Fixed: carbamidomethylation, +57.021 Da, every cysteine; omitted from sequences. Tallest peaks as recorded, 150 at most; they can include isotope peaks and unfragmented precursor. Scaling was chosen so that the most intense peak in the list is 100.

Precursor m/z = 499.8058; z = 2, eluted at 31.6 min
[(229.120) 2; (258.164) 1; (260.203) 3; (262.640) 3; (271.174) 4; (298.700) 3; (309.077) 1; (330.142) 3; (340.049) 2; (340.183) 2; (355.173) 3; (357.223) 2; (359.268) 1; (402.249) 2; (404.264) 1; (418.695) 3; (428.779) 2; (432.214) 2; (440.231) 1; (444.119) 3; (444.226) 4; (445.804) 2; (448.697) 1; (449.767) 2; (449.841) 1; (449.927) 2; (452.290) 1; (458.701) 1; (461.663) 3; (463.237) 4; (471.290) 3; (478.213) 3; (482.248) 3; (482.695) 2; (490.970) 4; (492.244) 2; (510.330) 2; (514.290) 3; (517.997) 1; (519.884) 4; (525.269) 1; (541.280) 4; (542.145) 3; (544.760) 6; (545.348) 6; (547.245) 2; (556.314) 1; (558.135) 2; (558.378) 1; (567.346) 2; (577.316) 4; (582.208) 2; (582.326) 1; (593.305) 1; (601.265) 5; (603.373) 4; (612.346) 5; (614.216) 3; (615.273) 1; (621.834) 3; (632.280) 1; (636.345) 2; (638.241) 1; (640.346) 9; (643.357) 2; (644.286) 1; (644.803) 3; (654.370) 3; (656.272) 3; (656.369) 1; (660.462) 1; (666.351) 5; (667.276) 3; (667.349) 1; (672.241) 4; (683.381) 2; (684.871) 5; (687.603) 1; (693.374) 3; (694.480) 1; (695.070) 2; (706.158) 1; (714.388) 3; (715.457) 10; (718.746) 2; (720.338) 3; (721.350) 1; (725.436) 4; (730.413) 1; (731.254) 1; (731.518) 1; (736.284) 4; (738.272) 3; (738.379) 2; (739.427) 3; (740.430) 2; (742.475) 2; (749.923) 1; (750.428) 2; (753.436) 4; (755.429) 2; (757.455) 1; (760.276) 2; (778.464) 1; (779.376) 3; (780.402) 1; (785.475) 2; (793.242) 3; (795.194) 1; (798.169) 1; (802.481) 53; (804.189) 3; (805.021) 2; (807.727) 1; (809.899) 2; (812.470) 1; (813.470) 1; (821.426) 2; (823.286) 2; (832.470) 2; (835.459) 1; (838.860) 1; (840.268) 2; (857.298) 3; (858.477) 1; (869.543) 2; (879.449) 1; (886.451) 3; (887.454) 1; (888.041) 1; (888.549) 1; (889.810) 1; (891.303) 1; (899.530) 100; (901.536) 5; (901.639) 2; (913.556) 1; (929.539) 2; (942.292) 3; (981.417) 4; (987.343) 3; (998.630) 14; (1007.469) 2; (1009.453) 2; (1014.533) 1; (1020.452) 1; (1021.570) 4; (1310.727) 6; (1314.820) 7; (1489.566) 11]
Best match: VPSGLWVLK
Conf.: 0.99
Also possible: nothing close
Modified residues: none; Elemental formula: C49H79N11O11; Theoretical neutral mass: 997.5961 Da; Matched intensity: 38%; Bonds covered: 6 of 8
Peak labels: y8 (899.530), y7 (802.481), y6 (715.457), b6 (640.346), y4 (545.348), int(SGLW) (444.226), int(PSGLW) (541.280), y2 (260.203), b7 (739.427), b7 13C (740.430), y3 (359.268)

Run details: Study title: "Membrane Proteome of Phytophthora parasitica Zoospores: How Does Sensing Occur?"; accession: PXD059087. Sample from Phytophthora nicotianae. Sample details: material: zoospore flagella membrane fraction; time: zoospore stage; medium: V8 liquid medium, then 2% water agar for 7 days, zoospores released in water; extract: membrane-enriched (Mem-PER), SDS-PAGE gel band in-gel tryptic digest. The proteins were cleaved with trypsin. What were the spectra measured on? timsTOF Pro.